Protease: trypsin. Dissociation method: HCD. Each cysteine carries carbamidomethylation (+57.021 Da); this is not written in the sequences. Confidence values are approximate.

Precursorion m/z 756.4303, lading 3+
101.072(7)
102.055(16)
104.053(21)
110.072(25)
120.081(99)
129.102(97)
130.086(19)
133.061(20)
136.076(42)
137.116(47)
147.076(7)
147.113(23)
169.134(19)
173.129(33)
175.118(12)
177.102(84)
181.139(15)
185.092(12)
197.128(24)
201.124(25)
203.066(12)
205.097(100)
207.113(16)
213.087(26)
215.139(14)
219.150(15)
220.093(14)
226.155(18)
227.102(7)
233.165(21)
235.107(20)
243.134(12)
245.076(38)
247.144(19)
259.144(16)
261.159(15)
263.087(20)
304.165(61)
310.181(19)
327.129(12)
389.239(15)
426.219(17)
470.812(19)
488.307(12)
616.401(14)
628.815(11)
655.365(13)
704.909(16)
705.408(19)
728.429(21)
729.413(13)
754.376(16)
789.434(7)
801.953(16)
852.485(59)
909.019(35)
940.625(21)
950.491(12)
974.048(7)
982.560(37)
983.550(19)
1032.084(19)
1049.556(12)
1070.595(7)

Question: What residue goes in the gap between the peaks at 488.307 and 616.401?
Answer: The gap equals 128.094 and corresponds to lysine (K), which has a residue mass of 128.095.

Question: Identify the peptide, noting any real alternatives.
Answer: GFVFITFKEEEPVKKVLEK (0.99)

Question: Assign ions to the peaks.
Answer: 147.113 (y1); 389.239 (y3); 488.307 (y4); 616.401 (y5); 940.625 (y8); 470.812 (y8++); 728.429 (y12++); 801.953 (y13++); 852.485 (y14++); 909.019 (y15++); 982.560 (y16++); 1032.084 (y17++); 205.097 (b2); 304.165 (b3); 129.102 (y1-H2O); 130.086 (y1-NH3); 655.365 (y11-H2O++); 974.048 (y16-NH3++); 177.102 (a2); 169.134 (PV-CO internal); 197.128 (PV internal); 215.139 (IT internal); 219.150 (FV-CO internal); 227.102 (EP internal); 233.165 (FI-CO internal); 243.134 (LE internal); 247.144 (FV internal); 261.159 (FI internal); 102.055 (immonium E); 120.081 (immonium F)

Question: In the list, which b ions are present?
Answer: b2 and b3.

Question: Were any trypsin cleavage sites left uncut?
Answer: The peptide has 3, after K8, K14 and K15.

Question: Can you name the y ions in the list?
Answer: y1, y3, y4, y5, y8, y12, y13, y14, y15, y16 and y17.

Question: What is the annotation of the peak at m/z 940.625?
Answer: The peak at m/z 940.625 is the ion y8, which here means the last 8 residues (PVKKVLEK), charge 1+.